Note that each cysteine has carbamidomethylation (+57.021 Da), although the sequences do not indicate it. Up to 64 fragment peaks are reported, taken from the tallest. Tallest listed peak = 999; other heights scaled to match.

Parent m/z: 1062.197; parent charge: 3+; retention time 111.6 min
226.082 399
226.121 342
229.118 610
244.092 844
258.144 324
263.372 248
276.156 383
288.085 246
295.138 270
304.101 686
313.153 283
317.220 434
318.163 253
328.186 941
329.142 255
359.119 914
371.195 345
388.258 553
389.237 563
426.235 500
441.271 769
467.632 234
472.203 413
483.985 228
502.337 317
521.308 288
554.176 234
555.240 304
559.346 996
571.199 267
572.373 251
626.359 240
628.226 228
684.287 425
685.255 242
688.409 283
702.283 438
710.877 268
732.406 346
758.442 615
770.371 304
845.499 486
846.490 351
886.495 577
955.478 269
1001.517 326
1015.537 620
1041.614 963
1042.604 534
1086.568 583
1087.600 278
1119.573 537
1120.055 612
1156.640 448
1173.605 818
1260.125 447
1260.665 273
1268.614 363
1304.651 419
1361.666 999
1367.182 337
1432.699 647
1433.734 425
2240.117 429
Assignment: NEDITEPQSILAAAEK(ac)AGMSAEQAQGLLEK
Confidence: 99%
Modifications: acetylation on K16
Molecular formula: C134H222N36O51S
Calculated monoisotopic mass: 3183.5605 Da
Explained intensity: 46%
Bonds covered: 15 of 29
Protein: Glutathione S-transferase kappa 1 (GSTK1, Q9Y2Q3)
Position in protein: 129-158
Observed mass: 3183.569 Da
Ions assigned: 1361.666 (y13), 559.346 (y5), 359.119 (b3), 244.092 (b2), 1173.605 (y11), 1432.699 (y14), 1015.537 (y9), 758.442 (y7), 229.118 (int(DI)), 1086.568 (y10), 886.495 (y8), 389.237 (y3), 426.235 (int(PQSI)), 702.283 (b6), 2240.117 (y22-18), 684.287 (b6-18), 1304.651 (y12), 472.203 (b4), 226.082 (b2-18), 276.156 (y2), 258.144 (y2-18), 555.240 (b5-18), 329.142 (int(AEQ)), 685.255 (b6-17)

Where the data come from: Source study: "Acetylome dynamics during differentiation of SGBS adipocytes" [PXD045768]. Organism of origin: Homo sapiens. The sample: strain: SGBS; material: differentiating adipocytes (cells); treatment: adipogenic differentiation; extract: acetyl-lysine immunoaffinity enriched peptides. The proteins underwent trypsin digestion. Source instrument: Q Exactive HF.